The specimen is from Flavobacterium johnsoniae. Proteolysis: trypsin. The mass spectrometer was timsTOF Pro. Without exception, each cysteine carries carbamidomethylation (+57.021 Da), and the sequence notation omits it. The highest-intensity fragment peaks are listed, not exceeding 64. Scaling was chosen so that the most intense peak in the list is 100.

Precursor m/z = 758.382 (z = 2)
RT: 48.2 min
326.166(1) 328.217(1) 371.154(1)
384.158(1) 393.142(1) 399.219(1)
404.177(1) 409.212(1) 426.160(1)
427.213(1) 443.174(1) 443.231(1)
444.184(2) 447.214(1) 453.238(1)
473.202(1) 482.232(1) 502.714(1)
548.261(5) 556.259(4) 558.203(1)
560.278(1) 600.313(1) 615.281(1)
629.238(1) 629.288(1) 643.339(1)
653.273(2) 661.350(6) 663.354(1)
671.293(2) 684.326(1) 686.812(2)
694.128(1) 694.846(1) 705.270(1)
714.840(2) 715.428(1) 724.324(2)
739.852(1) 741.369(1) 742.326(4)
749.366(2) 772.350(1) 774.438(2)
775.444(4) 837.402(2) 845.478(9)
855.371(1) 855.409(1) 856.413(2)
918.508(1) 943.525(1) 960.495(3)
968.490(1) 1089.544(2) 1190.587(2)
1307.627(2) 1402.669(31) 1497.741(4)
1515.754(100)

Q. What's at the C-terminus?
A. Lysine, symbol K.

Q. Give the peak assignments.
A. 447.214 y4, 548.261 y5 +T, 661.350 y6 +I, 774.438 y7 +I, 845.478 y8 +A, 960.495 y9 +D, 1089.544 y10 +E, 1190.587 y11 +T, 1402.669 y13 +PD, 326.166 b3 +LPD, 427.213 b4 +T, 556.259 b5 +E, 671.293 b6 +D, 742.326 b7 +A, 855.409 b8 +I, 968.490 b9 +I, 643.339 y6-H2O, 409.212 b4-H2O, 653.273 b6-H2O, 724.324 b7-H2O, 837.402 b8-H2O, 749.366 precursor-H2O++, 1515.754 precursor, 443.174 int PDTE, 558.203 int PDTED, 629.238 int PDTEDA

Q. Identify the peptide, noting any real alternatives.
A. {"LPDTEDAIITDNAK": "99%"}